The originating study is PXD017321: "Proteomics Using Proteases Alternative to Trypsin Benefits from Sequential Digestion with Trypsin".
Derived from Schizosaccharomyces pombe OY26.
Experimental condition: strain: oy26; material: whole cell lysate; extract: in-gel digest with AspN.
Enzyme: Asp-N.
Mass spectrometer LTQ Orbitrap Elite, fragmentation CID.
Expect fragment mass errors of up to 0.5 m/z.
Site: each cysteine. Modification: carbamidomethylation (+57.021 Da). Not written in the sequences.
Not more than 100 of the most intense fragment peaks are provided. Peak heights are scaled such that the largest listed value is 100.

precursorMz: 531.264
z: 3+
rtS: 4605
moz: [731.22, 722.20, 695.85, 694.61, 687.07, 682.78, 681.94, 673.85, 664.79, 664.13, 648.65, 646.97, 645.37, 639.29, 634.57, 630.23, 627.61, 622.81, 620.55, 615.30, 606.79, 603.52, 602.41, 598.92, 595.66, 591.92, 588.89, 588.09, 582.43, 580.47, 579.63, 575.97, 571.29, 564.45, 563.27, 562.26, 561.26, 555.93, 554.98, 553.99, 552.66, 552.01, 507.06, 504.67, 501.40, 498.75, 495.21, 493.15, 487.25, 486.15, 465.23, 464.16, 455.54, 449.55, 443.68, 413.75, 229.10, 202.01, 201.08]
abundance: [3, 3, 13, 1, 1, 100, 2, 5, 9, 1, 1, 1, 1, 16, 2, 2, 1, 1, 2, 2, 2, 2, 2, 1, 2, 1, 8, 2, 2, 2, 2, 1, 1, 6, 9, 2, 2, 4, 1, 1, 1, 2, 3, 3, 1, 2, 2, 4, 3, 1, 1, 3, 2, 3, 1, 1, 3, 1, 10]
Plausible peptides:
1. DLSTYWGRVRHAM: secure, 99%
Theoretical neutral mass: 1590.7725 Da
Intensity explained: 56%
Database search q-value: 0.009
Protein: Sideroflexin fsf1 (fsf1, O13793)
Protein positions: 12-24
Observed mass: 1590.770 Da
Fragment ions: {"a2": 201.08, "b2": 229.10, "y12+++": 493.15, "y8++": 507.06, "b5-H2O": 562.26, "b5-NH3": 563.27, "y10++": 639.29, "y11++": 682.78, "b12++": 722.20}